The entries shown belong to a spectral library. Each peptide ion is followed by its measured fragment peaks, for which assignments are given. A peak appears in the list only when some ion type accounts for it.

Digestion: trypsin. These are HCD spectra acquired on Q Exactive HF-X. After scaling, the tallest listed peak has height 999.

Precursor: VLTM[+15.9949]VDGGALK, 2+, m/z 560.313
104.054; 274 "immonium M"
129.104; 406 "y1-18"
130.088; 234 "y1-17"
147.115; 458 "y1"
185.167; 999 "a2"
186.090; 58 "internal GGA"
213.163; 515 "b2"
260.200; 113 "y2"
299.177; 50 "internal GGAL"
314.213; 92 "b3"
348.163; 78 "internal TM[+15.9949]V"
371.716; 61 "y8-64^2"
403.714; 71 "y8^2"
422.237; 171 "y9-64^2"
443.242; 50 "b4-18"
445.286; 242 "y5"
454.238; 369 "y9^2"
501.775; 226 "y10-18^2"
510.781; 67 "y10^2"
551.315; 265 "parent-18^2"
659.381; 621 "y7"
742.424; 270 "y8-64"
806.417; 300 "y8"
843.468; 432 "y9-64"
907.466; 636 "y9"
1020.554; 76 "y10"
Estimated probability: 0.99

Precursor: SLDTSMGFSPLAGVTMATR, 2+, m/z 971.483
104.055; 26 "immonium M"
120.083; 28 "immonium F"
171.079; 27 "internal TS-18"
173.131; 149 "a2"
175.121; 98 "y1"
189.089; 24 "internal TS"
201.126; 130 "b2"
217.085; 106 "internal DT"
242.152; 23 "internal LAG"
276.170; 63 "y2"
286.107; 61 "internal DTS-18"
304.119; 26 "internal DTS"
312.159; 25 "internal LDT-18"
316.154; 140 "b3"
330.171; 31 "internal LDT"
347.208; 97 "y3"
399.194; 53 "b4-18"
417.201; 96 "b4"
423.176; 31 "internal SMGF"
478.247; 89 "y4"
486.226; 172 "b5-18"
504.240; 84 "b5"
508.787; 39 "y10^2"
579.299; 221 "y5"
617.267; 95 "b6-18"
635.280; 35 "b6"
674.289; 79 "b7-18"
678.365; 41 "y6"
692.299; 54 "b7"
711.355; 24 "y14-17^2"
735.390; 285 "y7"
806.429; 163 "y8"
821.361; 64 "b8-18"
839.372; 39 "b8"
908.388; 55 "b9-18"
919.522; 35 "y9"
926.402; 36 "b9"
1016.568; 999 "y10"
1103.601; 808 "y11"
1250.671; 240 "y12"
1307.693; 709 "y13"
1438.734; 221 "y14"
1525.768; 115 "y15"
Estimated probability: 0.99

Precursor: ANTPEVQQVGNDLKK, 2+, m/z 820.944
129.104; 208 "y1-18"
130.088; 39 "y1-17"
147.115; 132 "y1"
169.063; 39 "b2-17"
186.090; 299 "b2"
199.110; 40 "internal TP"
216.102; 32 "internal NT"
227.106; 128 "internal PE"
259.142; 25 "a3"
269.127; 27 "b3-18"
275.211; 80 "y2"
287.138; 248 "b3"
310.143; 38 "internal TPE-18"
326.177; 93 "internal PEV"
328.156; 24 "internal TPE"
388.295; 76 "y3"
454.234; 52 "internal PEVQ"
495.223; 44 "b5-18"
496.212; 25 "b5-17"
503.324; 25 "y4"
513.235; 42 "b5"
564.827; 45 "y10^2"
582.299; 35 "internal PEVQQ"
594.297; 92 "b6-18"
595.284; 40 "b6-17"
612.307; 45 "b6"
617.369; 31 "y5"
669.366; 103 "y12-17^2"
674.394; 252 "y6"
677.878; 999 "y12^2"
681.366; 46 "internal PEVQQV"
719.398; 140 "y13-18^2"
722.351; 31 "b7-18"
728.405; 294 "y13^2"
773.460; 141 "y7"
785.410; 26 "y14^2"
811.933; 179 "parent-18^2"
812.438; 203 "parent-17^2"
868.429; 24 "b8"
883.506; 34 "y8-18"
884.492; 57 "y8-17"
901.512; 115 "y8"
1012.556; 112 "y9-17"
1029.581; 176 "y9"
1128.653; 156 "y10"
1257.685; 55 "y11"
1354.751; 328 "y12"
Estimated probability: 0.99